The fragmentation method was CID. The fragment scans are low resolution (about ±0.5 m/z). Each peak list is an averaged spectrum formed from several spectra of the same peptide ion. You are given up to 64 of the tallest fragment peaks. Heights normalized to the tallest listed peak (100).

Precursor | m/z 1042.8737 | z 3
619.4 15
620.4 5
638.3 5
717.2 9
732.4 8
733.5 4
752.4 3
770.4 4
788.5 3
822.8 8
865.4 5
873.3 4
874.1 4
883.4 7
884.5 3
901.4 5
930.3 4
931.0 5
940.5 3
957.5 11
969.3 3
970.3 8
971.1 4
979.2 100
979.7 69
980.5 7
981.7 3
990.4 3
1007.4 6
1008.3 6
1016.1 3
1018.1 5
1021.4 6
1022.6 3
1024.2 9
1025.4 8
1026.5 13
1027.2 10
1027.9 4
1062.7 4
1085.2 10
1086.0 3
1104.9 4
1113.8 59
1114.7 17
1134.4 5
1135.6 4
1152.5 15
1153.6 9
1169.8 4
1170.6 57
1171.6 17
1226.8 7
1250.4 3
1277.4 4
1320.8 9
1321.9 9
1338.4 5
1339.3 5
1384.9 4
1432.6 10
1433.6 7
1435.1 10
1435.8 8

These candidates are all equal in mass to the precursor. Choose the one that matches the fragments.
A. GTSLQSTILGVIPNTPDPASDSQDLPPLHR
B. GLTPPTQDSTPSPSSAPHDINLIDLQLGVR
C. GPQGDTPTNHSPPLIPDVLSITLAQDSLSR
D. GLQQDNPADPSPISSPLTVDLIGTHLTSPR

A, namely GTSLQSTILGVIPNTPDPASDSQDLPPLHR.

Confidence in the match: very strong
Peak annotations:
* 619.4 = y5
* 620.4 = y5+i
* 717.2 = y13^2
* 732.4 = y6
* 733.5 = y6+i
* 770.4 = b8-18
* 788.5 = b8
* 883.4 = b9-18
* 901.4 = b9
* 940.5 = b10-18
* 957.5 = y8-18
* 979.2 = y18^2
* 1024.2 = b21-18^2 or y29^3
* 1026.5 = y19-18^2
* 1062.7 = y9
* 1085.2 = y20^2
* 1113.8 = y21^2
* 1152.5 = b12-18
* 1170.6 = b12
* 1171.6 = b12+i
* 1226.8 = y23^2
* 1320.8 = y25^2
* 1384.9 = y26^2
* 1432.6 = y13
* 1433.6 = y13+i